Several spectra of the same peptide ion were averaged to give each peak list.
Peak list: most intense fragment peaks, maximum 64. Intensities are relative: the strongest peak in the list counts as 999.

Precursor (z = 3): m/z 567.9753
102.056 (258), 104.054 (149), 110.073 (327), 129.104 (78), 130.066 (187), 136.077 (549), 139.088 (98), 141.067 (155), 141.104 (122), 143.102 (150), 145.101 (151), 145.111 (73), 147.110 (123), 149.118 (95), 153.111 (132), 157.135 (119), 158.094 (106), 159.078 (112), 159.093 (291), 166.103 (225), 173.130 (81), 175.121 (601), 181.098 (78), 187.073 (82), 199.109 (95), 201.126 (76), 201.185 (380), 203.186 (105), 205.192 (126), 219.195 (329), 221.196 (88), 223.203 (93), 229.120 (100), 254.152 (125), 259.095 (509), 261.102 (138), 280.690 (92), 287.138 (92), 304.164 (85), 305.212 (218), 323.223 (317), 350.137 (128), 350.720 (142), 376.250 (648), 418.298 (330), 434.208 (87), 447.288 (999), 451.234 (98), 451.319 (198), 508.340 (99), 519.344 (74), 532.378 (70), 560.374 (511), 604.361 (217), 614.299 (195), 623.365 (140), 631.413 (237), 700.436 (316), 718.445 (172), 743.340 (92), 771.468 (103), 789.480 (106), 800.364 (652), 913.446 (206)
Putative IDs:
1. [iTRAQ8plex]-AALASALGEYFER | 99%
Modified residues: an iTRAQ 8-plex tag on the N-terminus | Molecular formula: C70[13C]7H120N19[15N]O23 | Theoretical neutral mass: 1700.9040 Da | Matched intensity: 52% | Backbone bonds with an ion: 12 of 12 | Taxon: Escherichia coli | Order not shown by the fragments: none
Annotation: 102.056 is imm. E, 136.077 is imm. Y, 141.067 is int(AS-H2O), 158.094 is y1-NH3, 159.078 is int(AS), 175.121 is y1, 187.073 is int(GE), 287.138 is y2-NH3, 304.164 is y2, 305.212 is intact tag, 350.137 is int(GEY), 376.250 is b1, 434.208 is y3-NH3, 447.288 is b2, 451.234 is y3, 532.378 is a3, 560.374 is b3, 614.299 is y4, 631.413 is b4, 700.436 is b5-H2O, 718.445 is b5, 743.340 is y5, 771.468 is b6-H2O, 789.480 is b6, 800.364 is y6, 913.446 is y7

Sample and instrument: The sample is from Escherichia coli. Fragmented using HCD.